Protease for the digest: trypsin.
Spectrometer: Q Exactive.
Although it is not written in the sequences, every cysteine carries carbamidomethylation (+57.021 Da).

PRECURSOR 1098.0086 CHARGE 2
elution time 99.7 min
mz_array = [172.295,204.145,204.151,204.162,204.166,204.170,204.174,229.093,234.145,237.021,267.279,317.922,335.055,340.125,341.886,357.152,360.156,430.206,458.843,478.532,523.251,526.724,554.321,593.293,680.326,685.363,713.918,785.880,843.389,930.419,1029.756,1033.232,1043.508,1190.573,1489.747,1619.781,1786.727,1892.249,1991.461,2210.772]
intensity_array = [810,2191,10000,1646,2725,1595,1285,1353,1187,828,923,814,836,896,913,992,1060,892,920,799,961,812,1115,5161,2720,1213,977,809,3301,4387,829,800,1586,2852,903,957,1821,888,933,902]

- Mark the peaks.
  229.093  b(2)
234.145  y(2)
340.125  b(3)-NH3
357.152  b(3)
360.156  internal PDF
593.293  y(5)
680.326  y(6)
843.389  y(7)
930.419  y(8)
1043.508  y(9)
1190.573  y(10)
1489.747  y(12)

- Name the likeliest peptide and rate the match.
  NNQGYEWLFISYSPDFSK (prob. 99%)